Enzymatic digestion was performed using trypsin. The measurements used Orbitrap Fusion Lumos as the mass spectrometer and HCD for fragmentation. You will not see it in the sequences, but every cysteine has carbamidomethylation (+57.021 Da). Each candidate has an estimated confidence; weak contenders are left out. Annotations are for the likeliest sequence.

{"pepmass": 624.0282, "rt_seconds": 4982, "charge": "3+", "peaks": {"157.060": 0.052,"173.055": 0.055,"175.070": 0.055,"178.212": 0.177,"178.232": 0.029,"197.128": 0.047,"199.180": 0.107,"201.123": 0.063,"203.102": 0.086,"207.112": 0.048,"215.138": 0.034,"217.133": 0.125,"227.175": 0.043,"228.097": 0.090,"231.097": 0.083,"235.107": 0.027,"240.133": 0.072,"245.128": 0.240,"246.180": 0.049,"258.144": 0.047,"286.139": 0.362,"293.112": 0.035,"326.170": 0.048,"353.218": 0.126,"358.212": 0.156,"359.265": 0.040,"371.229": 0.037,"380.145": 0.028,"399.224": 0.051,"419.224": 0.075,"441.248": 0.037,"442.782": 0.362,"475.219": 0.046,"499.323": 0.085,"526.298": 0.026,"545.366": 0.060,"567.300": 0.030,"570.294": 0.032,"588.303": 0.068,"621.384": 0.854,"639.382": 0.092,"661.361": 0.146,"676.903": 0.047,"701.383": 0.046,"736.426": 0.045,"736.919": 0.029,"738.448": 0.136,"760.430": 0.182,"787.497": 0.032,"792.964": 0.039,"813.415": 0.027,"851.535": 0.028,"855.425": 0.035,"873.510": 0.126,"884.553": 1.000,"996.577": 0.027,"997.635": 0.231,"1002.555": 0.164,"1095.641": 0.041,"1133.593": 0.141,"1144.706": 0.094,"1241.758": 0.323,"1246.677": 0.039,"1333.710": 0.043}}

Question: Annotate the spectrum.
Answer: 246.18 -> y2 +VK; 359.27 -> y3 +L; 545.37 -> y5 +SV; 787.50 -> y6 +K[+114.0429]; 884.55 -> y7 +P; 442.78 -> y7 2+; 997.64 -> y8 +L; 499.32 -> y8 2+; 1144.71 -> y9 +F; 1241.76 -> y10 +P; 621.38 -> y10 2+; 736.43 -> y12 2+ +TE; 792.96 -> y13 2+ +I; 173.06 -> b2 +GD; 286.14 -> b3 +L; 399.22 -> b4 +I; 676.90 -> y11-H2O 2+; 855.43 -> b8-H2O; 258.14 -> a3; 371.23 -> a4; 197.13 -> int IT-H2O; 199.18 -> int LI-CO; 203.10 -> int TE-CO; 215.14 -> int IT; 217.13 -> int PF-CO; 227.18 -> int LI; 231.10 -> int TE; 245.13 -> int PF; 358.21 -> int PFL; 475.22 -> int TEPF; 526.30 -> int PK[+114.0429]SV; 639.38 -> int PK[+114.0429]SVL; 738.45 -> int PK[+114.0429]SVLV

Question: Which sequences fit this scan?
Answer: GDLITEPFLPK[+114.0429]SVLVK
Match confidence: very strong
Close rivals: none

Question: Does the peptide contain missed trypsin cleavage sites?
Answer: None present.

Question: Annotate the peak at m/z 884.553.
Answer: At m/z 884.553: y7, corresponding to the last 7 residues (PKSVLVK), charge 1+.

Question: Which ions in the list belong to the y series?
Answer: y2, y3, y5, y6, y7, y8, y9, y10, y12 and y13.